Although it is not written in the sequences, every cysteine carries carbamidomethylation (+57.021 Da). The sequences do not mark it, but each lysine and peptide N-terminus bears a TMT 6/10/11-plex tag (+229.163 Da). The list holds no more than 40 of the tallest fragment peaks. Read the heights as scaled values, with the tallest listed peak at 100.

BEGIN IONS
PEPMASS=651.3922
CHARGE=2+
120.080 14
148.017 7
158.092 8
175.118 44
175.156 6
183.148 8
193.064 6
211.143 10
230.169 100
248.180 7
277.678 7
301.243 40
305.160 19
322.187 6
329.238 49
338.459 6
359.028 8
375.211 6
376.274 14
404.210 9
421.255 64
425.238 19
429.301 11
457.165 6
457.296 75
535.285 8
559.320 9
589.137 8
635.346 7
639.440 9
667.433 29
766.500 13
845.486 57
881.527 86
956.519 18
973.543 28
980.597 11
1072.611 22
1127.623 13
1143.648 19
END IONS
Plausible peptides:
1) VQPLVDVFR, probability 99%
Modifications: only the fixed ones
Theoretical neutral mass: 1300.7706 Da
Precursor error: -0.6 ppm
Matched intensity: 82%
Backbone bonds with an ion: 7 of 8
Taxon: Mus musculus
Order not fixed by the main ion series: P3-L4
Fragment assignments:
imm. F: 120.080
y1-17: 158.092
y1: 175.118
int. PL-28: 183.148
int. PL: 211.143
whole tag: 230.169
a1: 301.243
y2-17: 305.160
y2: 322.187
b1: 329.238
y3: 421.255
int. PLVD: 425.238
a2: 429.301
b2: 457.296
y5: 635.346
a4: 639.440
b4: 667.433
b5: 766.500
y7: 845.486
b6: 881.527
y8-17: 956.519
y8: 973.543
b7: 980.597

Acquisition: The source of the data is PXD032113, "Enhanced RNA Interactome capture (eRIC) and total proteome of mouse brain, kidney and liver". The sample was sourced from Mus musculus. Sample conditions: strain: C57BL/6J; genotype: wild type. Cleaved with trypsin. What were the spectra measured on? Orbitrap Fusion Lumos.